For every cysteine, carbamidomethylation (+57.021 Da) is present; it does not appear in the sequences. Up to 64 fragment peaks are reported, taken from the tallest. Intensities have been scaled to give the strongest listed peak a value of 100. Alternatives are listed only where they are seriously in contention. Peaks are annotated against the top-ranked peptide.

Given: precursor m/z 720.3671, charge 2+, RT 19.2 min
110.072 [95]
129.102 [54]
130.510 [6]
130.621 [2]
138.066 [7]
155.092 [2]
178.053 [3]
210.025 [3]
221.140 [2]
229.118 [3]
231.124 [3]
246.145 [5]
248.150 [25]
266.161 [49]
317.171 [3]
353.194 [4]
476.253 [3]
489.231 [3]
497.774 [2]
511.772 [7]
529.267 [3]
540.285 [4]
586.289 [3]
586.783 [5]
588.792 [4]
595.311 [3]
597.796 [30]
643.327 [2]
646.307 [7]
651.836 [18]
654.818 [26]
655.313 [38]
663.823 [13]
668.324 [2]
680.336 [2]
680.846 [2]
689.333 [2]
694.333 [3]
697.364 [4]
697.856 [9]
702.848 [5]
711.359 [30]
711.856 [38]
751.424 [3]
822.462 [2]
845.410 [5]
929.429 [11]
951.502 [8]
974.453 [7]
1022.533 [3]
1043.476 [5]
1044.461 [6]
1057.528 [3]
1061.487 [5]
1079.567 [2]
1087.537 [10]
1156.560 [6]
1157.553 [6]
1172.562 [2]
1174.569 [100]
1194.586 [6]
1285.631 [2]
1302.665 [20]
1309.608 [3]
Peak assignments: 110.072: immonium H | 229.118: y2-17 | 246.145: y2 | 248.150: b2-18 | 266.161: b2 | 353.194: b3 | 476.253: b8^2+ | 489.231: y5 | 511.772: b9^2+ | 540.285: b10^2+ | 588.792: b11-18^2+ | 597.796: b11^2+ | 643.327: y12-17^2+ | 646.307: b12-17^2+ | 651.836: y12^2+ | 654.818: b12^2+ | 711.359: p-18^2+ | 711.856: p-17^2+ | 751.424: b6 | 822.462: b7 | 845.410: y8 | 951.502: b8 | 974.453: y9 | 1022.533: b9 | 1079.567: b10 | 1087.537: y10 | 1156.560: y11-18 | 1157.553: y11-17 | 1174.569: y11 | 1194.586: b11 | 1285.631: y12-17 | 1302.665: y12
Proposed sequence: HKSLERAEAGDNL
Conf.: near certain, 99%
Molecular formula: C59H98N20O22 | Error: +2.2 ppm | Share of listed intensity explained: 71% | Bond coverage: 12 of 12 | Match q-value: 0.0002 | Protein: Elongation factor Tu, mitochondrial (TUFM, P49411) | Organism: Homo sapiens | Measured neutral mass: 1438.720 Da | Residues whose order the peaks leave open: none

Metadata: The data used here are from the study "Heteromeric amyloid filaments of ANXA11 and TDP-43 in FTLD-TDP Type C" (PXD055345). Sample: Homo sapiens. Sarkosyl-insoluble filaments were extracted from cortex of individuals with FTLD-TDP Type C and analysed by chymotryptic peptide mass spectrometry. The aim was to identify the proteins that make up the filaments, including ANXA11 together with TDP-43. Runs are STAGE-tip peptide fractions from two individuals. The sample: material: prefrontal cortex, sarkosyl-insoluble filament extract; clinical group: FTLD-TDP type C; extract: sarkosyl-insoluble, chymotrypsin digest; fraction: 1. Digest: chymotrypsin. These are HCD spectra acquired on Q Exactive Plus.